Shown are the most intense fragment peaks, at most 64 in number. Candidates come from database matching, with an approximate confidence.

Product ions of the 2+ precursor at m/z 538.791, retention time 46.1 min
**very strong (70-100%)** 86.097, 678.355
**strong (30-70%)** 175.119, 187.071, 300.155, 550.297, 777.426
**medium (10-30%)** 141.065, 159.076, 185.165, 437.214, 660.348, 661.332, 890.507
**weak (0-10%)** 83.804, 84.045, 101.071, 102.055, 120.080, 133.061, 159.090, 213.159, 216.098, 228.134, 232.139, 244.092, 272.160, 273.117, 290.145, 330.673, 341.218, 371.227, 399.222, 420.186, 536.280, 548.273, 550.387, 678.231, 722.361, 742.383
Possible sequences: {"GELVQLFDR": 0.99}
Modified residues: none; Backbone bonds with an ion: 7 of 8; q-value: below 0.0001; Source protein: Oxygenase subunit protein (RAM_26830, A0A9R0UAK2); Location: 148-156; Organism: Amycolatopsis mediterranei
Fragment annotation: Imm-L/I at 86.097, y5 at 678.355, b2 at 187.071, b3 at 300.155, y6 at 777.426, y4 at 550.297, y1 at 175.119, a2 at 159.076, y3 at 437.214, y5-NH3 at 661.332, int LV-CO at 185.165, y7 at 890.507, y5-H2O at 660.348, y2 at 290.145, a3 at 272.160, Imm-F at 120.080, int VQ at 228.134, int LV at 213.159, Imm-E-H2O at 84.045, int LVQ at 341.218, b4 at 399.222, y5-H2O²⁺ at 330.673, a4 at 371.227, y2-NH3 at 273.117, Imm-E at 102.055, y3-NH3 at 420.186, Imm-Q at 101.071

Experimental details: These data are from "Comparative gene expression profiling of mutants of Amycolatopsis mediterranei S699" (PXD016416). Organism of origin: Amycolatopsis mediterranei S699. Sample conditions: material: cells. Proteolytic enzyme: trypsin. Instrument: Q Exactive.